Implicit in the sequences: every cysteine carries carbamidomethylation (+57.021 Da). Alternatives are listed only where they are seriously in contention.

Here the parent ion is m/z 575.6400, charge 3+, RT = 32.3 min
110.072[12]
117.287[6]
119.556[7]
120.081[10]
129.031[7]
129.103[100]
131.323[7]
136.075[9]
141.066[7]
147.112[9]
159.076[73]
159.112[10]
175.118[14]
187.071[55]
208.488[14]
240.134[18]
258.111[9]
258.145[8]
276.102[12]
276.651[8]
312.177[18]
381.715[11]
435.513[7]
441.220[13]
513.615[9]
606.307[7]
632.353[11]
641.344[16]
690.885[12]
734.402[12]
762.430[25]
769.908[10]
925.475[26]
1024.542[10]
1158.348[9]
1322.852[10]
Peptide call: DAASVEKVLDQKEHR - strong
Calculated monoisotopic mass: 1723.8853 Da | Error: +7.4 ppm | Share of listed intensity explained: 55% | Bonds covered: 9 of 14 | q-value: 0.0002 | Source protein: Heterogeneous nuclear ribonucleoprotein A/B (HNRNPAB, Q99729) | Protein positions: 119-133 | Organism: Homo sapiens | Neutral mass: 1723.898 Da
Annotated peaks:
- y1, 175.118
- y2, 312.177
- y3, 441.220
- y7, 925.475
- y8, 1024.542
- y10++, 641.344
- y11++, 690.885
- y12++, 734.402
- y13++, 769.908
- y13+++, 513.615
- b2, 187.071
- b3, 258.111
- y4-NH3++, 276.651
- y10-H2O++, 632.353
- a2, 159.076
- EK-H2O internal, 240.134
- EK internal, 258.145
- imm H, 110.072

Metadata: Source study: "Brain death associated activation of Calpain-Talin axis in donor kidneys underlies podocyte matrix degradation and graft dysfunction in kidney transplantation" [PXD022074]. The sample comes from Homo sapiens. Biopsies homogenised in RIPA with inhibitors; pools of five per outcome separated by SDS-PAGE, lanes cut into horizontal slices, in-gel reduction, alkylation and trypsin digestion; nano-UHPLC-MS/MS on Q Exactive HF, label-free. Conditions of this sample: run type: fraction series; material: kidney cortex biopsy, pooled; fraction: gel slice 15. Proteolysis was carried out with trypsin. Measured on Q Exactive HF.